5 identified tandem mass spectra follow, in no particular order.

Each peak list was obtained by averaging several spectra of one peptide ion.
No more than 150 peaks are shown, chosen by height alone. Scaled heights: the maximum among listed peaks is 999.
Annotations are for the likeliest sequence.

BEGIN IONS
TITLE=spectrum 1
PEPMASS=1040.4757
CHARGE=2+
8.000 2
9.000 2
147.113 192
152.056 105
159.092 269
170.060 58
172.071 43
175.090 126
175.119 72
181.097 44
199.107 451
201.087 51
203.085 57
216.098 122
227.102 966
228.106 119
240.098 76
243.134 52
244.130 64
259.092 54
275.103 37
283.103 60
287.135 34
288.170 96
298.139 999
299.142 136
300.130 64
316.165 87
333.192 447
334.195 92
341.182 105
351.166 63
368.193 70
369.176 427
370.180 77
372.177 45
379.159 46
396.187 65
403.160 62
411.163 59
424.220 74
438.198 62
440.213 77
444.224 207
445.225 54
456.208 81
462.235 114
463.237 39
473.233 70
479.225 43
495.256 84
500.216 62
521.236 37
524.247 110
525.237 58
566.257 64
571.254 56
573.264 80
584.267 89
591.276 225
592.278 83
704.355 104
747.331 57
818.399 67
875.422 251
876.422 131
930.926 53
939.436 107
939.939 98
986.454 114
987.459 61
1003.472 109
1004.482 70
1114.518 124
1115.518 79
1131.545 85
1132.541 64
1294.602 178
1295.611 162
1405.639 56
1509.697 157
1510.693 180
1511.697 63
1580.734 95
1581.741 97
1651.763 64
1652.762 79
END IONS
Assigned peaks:
| m/z | ion |
|---|---|
| 147.113 | y1 |
| 159.092 | immonium W |
| 172.071 | int(GN) |
| 175.090 | a2 |
| 199.107 | int(PE-CO) |
| 201.087 | int(EA) |
| 203.085 | b2 |
| 216.098 | int(SQ) |
| 227.102 | int(PE) |
| 228.106 | int(PE) isotope |
| 243.134 | int(IE) |
| 259.092 | int(EE) |
| 287.135 | int(ASQ) |
| 298.139 | int(PEA) |
| 299.142 | int(PEA) isotope |
| 300.130 | int(QGN) |
| 316.165 | y2-NH3 |
| 333.192 | y2 |
| 334.195 | y2 isotope |
| 369.176 | int(PEAA) |
| 370.180 | int(PEAA) isotope |
| 372.177 | int(IEE) |
| 379.159 | int(SQY) |
| 411.163 | b4-H2O |
| 444.224 | y3-H2O |
| 445.225 | y3-H2O isotope |
| 456.208 | int(PEAAS) |
| 462.235 | y3 |
| 463.237 | y3 isotope |
| 500.216 | b5 |
| 571.254 | b6 |
| 573.264 | y4-H2O |
| 584.267 | int(PEAASQ) |
| 591.276 | y4 |
| 592.278 | y4 isotope |
| 704.355 | y5 |
| 818.399 | y6 |
| 875.422 | y7 |
| 876.422 | y7 isotope |
| 930.926 | y16-NH3 2+ |
| 939.436 | y16 2+ |
| 939.939 | y16 2+ isotope |
| 986.454 | y8-NH3 |
| 987.459 | y8-NH3 isotope |
| 1003.472 | y8 |
| 1004.482 | y8 isotope |
| 1114.518 | y9-NH3 |
| 1115.518 | y9-NH3 isotope |
| 1131.545 | y9 |
| 1132.541 | y9 isotope |
| 1294.602 | y10 |
| 1295.611 | y10 isotope |
| 1405.639 | y11-NH3 |
| 1509.697 | y12 |
| 1510.693 | y12 isotope |
| 1511.697 | y12 2nd isotope |
| 1580.734 | y13 |
| 1581.741 | y13 isotope |
| 1651.763 | y14 |
| 1652.762 | y14 isotope |
Proposed sequence: AMPEAASQYQQGNIEEWK 99%

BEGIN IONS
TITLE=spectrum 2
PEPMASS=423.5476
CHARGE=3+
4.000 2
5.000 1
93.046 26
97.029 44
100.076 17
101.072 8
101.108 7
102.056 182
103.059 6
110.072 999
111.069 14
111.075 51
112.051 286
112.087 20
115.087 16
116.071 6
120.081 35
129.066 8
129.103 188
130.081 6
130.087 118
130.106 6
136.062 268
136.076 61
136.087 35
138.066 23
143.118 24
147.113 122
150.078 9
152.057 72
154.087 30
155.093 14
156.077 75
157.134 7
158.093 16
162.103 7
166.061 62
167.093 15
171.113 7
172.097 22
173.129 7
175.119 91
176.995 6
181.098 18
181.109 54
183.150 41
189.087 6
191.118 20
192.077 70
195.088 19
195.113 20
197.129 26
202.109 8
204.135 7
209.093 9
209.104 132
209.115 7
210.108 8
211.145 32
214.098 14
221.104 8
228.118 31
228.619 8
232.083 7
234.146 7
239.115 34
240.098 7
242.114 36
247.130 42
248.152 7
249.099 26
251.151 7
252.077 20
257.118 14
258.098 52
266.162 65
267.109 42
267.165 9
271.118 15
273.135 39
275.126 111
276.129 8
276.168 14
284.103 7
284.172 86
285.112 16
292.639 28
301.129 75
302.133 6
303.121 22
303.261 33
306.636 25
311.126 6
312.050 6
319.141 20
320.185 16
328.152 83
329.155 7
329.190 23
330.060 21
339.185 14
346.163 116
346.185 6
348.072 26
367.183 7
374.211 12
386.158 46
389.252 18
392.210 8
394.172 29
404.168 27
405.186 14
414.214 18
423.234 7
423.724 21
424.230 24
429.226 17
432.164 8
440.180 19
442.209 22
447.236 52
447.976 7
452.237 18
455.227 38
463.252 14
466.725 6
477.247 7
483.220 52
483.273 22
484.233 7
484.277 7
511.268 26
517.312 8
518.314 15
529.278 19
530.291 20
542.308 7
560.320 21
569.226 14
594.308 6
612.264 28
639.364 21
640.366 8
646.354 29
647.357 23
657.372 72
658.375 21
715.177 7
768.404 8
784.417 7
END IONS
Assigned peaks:
| m/z | ion |
|---|---|
| 101.108 | immonium K |
| 102.056 | immonium E |
| 103.059 | immonium E isotope |
| 110.072 | immonium H |
| 111.075 | immonium H isotope |
| 129.103 | y1-H2O |
| 130.087 | y1-NH3 |
| 130.106 | y1-H2O isotope |
| 136.076 | immonium Y |
| 147.113 | y1 |
| 181.109 | a2 |
| 183.150 | int(PL-CO) |
| 209.104 | b2 |
| 210.108 | b2 isotope |
| 211.145 | int(PL) |
| 239.115 | int(HE-CO) |
| 242.114 | b4 2+ |
| 247.130 | int(HH-CO) |
| 249.099 | int(HE-H2O) |
| 266.162 | y2-H2O |
| 267.109 | int(HE) |
| 267.165 | y2-H2O isotope |
| 273.135 | int(YH-CO) |
| 275.126 | int(HH) |
| 276.129 | int(HH) isotope |
| 284.172 | y2 |
| 301.129 | int(YH) |
| 302.133 | int(YH) isotope |
| 306.636 | b5 2+ |
| 328.152 | b3-H2O |
| 329.155 | b3-H2O isotope |
| 329.190 | y5 2+ |
| 346.163 | b3 |
| 374.211 | int(PLY) |
| 386.158 | int(HHE-H2O) |
| 404.168 | int(HHE) |
| 414.214 | int(LYH) |
| 429.226 | y3-H2O |
| 447.236 | y3 |
| 455.227 | a4 |
| 477.247 | int(HEPL) |
| 483.220 | b4 |
| 484.233 | b8-H2O 2+ |
| 511.268 | int(PLYH) |
| 542.308 | y4-H2O |
| 560.320 | y4 |
| 612.264 | b5 |
| 657.372 | y5 |
| 658.375 | y5 isotope |
| 768.404 | y6-H2O |
Proposed sequence: AHHHEPLYHK 99%
Taxon: Escherichia coli

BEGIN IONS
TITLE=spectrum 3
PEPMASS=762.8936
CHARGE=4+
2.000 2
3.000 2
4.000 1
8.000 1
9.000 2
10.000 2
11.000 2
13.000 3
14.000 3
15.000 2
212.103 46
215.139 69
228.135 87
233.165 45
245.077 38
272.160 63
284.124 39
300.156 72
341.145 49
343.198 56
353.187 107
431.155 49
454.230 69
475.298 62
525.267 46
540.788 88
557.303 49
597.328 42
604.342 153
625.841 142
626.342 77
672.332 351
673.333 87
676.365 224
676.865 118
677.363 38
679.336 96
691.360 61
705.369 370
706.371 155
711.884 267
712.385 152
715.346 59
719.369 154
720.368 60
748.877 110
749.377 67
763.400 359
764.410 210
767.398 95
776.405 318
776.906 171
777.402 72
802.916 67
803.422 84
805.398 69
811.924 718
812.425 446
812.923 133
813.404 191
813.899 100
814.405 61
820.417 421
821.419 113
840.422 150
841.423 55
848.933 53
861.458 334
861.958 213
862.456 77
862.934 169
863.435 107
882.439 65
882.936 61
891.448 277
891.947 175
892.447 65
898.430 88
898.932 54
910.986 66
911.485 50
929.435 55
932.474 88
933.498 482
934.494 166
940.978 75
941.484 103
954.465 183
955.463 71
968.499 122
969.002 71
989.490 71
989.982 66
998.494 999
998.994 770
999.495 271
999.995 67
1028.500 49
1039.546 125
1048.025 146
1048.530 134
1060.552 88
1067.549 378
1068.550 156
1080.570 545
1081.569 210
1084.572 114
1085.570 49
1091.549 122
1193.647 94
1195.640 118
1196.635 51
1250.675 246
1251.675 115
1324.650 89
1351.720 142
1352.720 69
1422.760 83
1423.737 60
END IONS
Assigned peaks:
| m/z | ion |
|---|---|
| 215.139 | int(LT) |
| 245.077 | int(DE) |
| 272.160 | a3 |
| 300.156 | b3 |
| 343.198 | int(ATGL) |
| 431.155 | int(WDE) |
| 475.298 | y4 |
| 540.788 | y9 2+ |
| 597.328 | y10 2+ |
| 604.342 | y5 |
| 625.841 | y11 2+ |
| 626.342 | y11 2+ isotope |
| 676.365 | y12 2+ |
| 676.865 | y12 2+ isotope |
| 677.363 | y12 2+ 2nd isotope |
| 711.884 | y13 2+ |
| 712.385 | y13 2+ isotope |
| 719.369 | y6 |
| 720.368 | y6 isotope |
| 767.398 | y14-H2O 2+ |
| 776.405 | y14 2+ |
| 776.906 | y14 2+ isotope |
| 777.402 | y14 2+ 2nd isotope |
| 802.916 | y15-H2O 2+ |
| 803.422 | y15-H2O 2+ isotope |
| 805.398 | b15-NH3 2+ |
| 811.924 | y15 2+ |
| 812.425 | y15 2+ isotope |
| 812.923 | y15 2+ 2nd isotope |
| 820.417 | y7 |
| 821.419 | y7 isotope |
| 861.458 | y16 2+ |
| 861.958 | y16 2+ isotope |
| 862.456 | y16 2+ 2nd isotope |
| 910.986 | y17 2+ |
| 911.485 | y17 2+ isotope |
| 933.498 | y8 |
| 934.494 | y8 isotope |
| 968.499 | y18 2+ |
| 969.002 | y18 2+ isotope |
| 1080.570 | y9 |
| 1081.569 | y9 isotope |
| 1193.647 | y10 |
| 1250.675 | y11 |
| 1251.675 | y11 isotope |
| 1351.720 | y12 |
| 1352.720 | y12 isotope |
| 1422.760 | y13 |
Proposed sequence: AN[+0.9840]LKWDEVGVDVVAEATGLFLTDETARK 99%
Taxon: Escherichia coli

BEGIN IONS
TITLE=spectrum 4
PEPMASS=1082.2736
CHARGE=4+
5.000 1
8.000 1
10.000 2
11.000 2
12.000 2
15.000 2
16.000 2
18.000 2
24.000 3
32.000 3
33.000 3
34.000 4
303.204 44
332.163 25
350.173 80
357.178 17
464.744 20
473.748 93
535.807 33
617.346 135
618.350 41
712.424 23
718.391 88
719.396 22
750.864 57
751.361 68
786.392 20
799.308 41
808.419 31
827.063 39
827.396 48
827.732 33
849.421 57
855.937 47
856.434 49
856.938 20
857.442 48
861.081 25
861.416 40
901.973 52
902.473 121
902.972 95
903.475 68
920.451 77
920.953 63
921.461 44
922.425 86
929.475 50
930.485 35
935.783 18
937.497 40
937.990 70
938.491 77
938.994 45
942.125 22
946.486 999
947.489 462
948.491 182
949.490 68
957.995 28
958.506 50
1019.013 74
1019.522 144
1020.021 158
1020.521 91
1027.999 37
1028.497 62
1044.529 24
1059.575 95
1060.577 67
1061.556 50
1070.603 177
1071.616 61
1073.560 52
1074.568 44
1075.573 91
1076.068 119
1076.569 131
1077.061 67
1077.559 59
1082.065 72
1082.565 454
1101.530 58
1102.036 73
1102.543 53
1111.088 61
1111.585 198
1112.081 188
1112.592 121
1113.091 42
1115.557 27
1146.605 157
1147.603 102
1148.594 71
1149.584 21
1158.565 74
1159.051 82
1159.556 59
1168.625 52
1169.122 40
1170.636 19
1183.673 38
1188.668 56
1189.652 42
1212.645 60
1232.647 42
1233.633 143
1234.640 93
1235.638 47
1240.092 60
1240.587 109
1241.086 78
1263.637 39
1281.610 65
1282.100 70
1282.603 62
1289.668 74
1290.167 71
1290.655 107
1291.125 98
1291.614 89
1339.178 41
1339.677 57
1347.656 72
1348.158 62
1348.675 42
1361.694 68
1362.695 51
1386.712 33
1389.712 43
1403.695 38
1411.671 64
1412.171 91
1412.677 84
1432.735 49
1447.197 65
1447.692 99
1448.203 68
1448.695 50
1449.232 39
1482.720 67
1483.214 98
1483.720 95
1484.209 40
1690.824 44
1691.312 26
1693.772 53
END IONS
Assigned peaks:
| m/z | ion |
|---|---|
| 357.178 | int(GDAL) |
| 464.744 | y8-H2O 2+ |
| 473.748 | y8 2+ |
| 617.346 | y5 |
| 618.350 | y5 isotope |
| 718.391 | y6 |
| 719.396 | y6 isotope |
| 750.864 | b14 2+ |
| 751.361 | b14 2+ isotope |
| 808.419 | y15-NH3 2+ |
| 849.421 | y7 |
| 855.937 | b16 2+ |
| 856.434 | b16 2+ isotope |
| 856.938 | b16 2+ 2nd isotope |
| 861.081 | b23 3+ |
| 861.416 | b23 3+ isotope |
| 920.451 | b17 2+ |
| 920.953 | b17 2+ isotope |
| 921.461 | b17 2+ 2nd isotope |
| 929.475 | b9 |
| 930.485 | b9 isotope |
| 946.486 | y8 |
| 947.489 | y8 isotope |
| 948.491 | y8 2nd isotope |
| 949.490 | y8 3rd isotope |
| 1019.013 | b19-H2O 2+ |
| 1019.522 | b19-H2O 2+ isotope |
| 1020.021 | b19-H2O 2+ 2nd isotope |
| 1020.521 | b19-H2O 2+ 3rd isotope |
| 1027.999 | b19 2+ |
| 1028.497 | b19 2+ isotope |
| 1044.529 | b10 |
| 1059.575 | y9 |
| 1060.577 | y9 isotope |
| 1101.530 | b20 2+ |
| 1102.036 | b20 2+ isotope |
| 1102.543 | b20 2+ 2nd isotope |
| 1146.605 | y10 |
| 1147.603 | y10 isotope |
| 1148.594 | y10 2nd isotope |
| 1149.584 | y10 3rd isotope |
| 1159.051 | b21 2+ |
| 1159.556 | b21 2+ isotope |
| 1233.633 | y11 |
| 1234.640 | y11 isotope |
| 1235.638 | y11 2nd isotope |
| 1240.587 | b22 2+ |
| 1241.086 | b22 2+ isotope |
| 1291.125 | b23 2+ |
| 1291.614 | b23 2+ isotope |
| 1347.656 | b24 2+ |
| 1348.158 | b24 2+ isotope |
| 1348.675 | b24 2+ 2nd isotope |
| 1361.694 | y12 |
| 1362.695 | y12 isotope |
| 1432.735 | y13 |
| 1482.720 | b14-H2O |
| 1483.720 | b14-H2O isotope |
| 1690.824 | b31 2+ |
| 1691.312 | b31 2+ isotope |
Proposed sequence: AKGDALEMLDREGNPIESQFN[+0.9840]YTLEAAQSSLPMTPMTLR 98%
Taxon: Escherichia coli

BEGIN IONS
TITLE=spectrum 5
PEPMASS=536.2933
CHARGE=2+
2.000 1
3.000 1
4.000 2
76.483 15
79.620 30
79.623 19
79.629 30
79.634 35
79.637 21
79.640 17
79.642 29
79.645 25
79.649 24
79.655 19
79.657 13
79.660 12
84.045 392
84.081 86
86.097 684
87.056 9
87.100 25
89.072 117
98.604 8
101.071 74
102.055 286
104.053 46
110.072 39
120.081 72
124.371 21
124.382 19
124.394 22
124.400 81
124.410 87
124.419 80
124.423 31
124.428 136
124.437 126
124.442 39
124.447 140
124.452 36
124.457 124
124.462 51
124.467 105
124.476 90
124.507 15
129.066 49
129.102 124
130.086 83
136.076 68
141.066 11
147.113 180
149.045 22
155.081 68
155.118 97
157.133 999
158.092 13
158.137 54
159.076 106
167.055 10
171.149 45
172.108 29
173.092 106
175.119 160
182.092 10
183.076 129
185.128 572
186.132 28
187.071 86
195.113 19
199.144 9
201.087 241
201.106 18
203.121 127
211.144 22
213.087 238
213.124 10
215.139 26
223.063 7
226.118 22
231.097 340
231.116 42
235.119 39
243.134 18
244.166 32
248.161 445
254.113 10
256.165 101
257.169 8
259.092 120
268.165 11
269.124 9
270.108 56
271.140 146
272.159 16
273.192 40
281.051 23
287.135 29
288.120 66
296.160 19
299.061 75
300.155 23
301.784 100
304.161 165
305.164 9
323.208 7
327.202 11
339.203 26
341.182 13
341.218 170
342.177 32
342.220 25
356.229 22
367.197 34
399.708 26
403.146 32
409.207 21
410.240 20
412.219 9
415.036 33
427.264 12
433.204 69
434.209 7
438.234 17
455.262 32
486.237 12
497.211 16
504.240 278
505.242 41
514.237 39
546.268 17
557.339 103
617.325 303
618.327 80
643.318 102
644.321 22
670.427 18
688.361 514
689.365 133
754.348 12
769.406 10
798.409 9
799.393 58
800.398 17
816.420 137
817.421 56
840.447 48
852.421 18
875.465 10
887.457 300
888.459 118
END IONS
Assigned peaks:
| m/z | ion |
|---|---|
| 84.045 | immonium E-H2O |
| 86.097 | immonium L/I |
| 87.100 | immonium L/I isotope |
| 101.071 | immonium Q |
| 102.055 | immonium E |
| 157.133 | a2 |
| 158.092 | y1-NH3 |
| 158.137 | a2 isotope |
| 173.092 | int(AE-CO) |
| 175.119 | y1 |
| 183.076 | int(AE-H2O) |
| 185.128 | b2 |
| 186.132 | b2 isotope |
| 201.087 | int(AE) |
| 231.097 | int(EE-CO) |
| 256.165 | b3 |
| 257.169 | b3 isotope |
| 259.092 | int(EE) |
| 271.140 | int(AQA) |
| 287.135 | y2-NH3 |
| 304.161 | y2 |
| 305.164 | y2 isotope |
| 367.197 | b4-NH3 |
| 399.708 | y7-H2O 2+ |
| 427.264 | a5 |
| 433.204 | y3 |
| 434.209 | y3 isotope |
| 438.234 | b5-NH3 |
| 455.262 | b5 |
| 486.237 | y4-H2O |
| 504.240 | y4 |
| 505.242 | y4 isotope |
| 617.325 | y5 |
| 618.327 | y5 isotope |
| 688.361 | y6 |
| 689.365 | y6 isotope |
| 798.409 | y7-H2O |
| 799.393 | y7-NH3 |
| 800.398 | y7-NH3 isotope |
| 816.420 | y7 |
| 817.421 | y7 isotope |
| 887.457 | y8 |
| 888.459 | y8 isotope |
Proposed sequence: AIAQAIAEER 99%
Taxon: Escherichia coli

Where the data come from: The sample originates from Escherichia coli. Fragmented by HCD.